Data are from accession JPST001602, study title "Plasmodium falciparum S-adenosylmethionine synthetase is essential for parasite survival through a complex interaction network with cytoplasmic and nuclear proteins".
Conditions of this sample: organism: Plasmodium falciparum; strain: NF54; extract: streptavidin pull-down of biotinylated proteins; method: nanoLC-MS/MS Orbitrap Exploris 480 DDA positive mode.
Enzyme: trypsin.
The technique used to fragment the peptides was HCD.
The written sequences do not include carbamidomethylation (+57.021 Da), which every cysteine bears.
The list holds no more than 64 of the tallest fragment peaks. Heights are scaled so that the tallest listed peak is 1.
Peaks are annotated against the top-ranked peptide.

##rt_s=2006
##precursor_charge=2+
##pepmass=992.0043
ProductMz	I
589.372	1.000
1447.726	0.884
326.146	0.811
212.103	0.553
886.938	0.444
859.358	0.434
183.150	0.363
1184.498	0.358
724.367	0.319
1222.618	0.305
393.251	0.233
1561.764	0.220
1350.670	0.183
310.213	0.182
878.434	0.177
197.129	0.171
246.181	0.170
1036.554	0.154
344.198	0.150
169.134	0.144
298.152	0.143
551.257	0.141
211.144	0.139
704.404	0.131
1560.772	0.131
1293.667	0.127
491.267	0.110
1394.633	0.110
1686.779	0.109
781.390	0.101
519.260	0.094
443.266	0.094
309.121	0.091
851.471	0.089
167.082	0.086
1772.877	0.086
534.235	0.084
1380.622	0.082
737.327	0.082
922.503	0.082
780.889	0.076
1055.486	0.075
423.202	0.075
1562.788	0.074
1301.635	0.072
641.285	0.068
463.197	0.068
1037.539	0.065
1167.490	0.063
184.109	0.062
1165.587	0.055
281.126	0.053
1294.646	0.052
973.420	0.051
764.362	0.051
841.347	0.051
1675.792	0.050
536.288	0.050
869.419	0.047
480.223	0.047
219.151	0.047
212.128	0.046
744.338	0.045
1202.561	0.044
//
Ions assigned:
246.181  y2 +VK
393.251  y3 +F
589.372  y5 +PV
704.404  y6 +D
851.471  y7 +F
922.503  y8 +A
1036.554  y9 +N
1165.587  y10 +E
1222.618  y11 +G
1293.667  y12 +A
1350.670  y13 +G
1447.726  y14 +P
724.367  y14(2+)
1561.764  y15 +N
781.390  y15(2+)
1675.792  y16 +N
1772.877  y17 +P
886.938  y17(2+)
211.144  b2 +PI
536.288  b5 +PNN
1394.633  b14
878.434  y17-NH3(2+)
519.260  b5-NH3
183.150  a2
169.134  int. PV-CO
184.109  int. PN-CO
197.129  int. PV
212.103  int. PN
326.146  int. PNN
344.198  int. PVF
423.202  int. PNNP
443.266  int. PVFV
480.223  int. PNNPG
551.257  int. PNNPGA
Candidate: PIPNNPGAGENAFDPVFVK
Conf.: secure
Other possibilities: none
Calculated monoisotopic mass: 1981.9898 Da
Precursor error: +2.2 ppm
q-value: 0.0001
Order taken from the database: P1-I2, P15-V16, V18-K19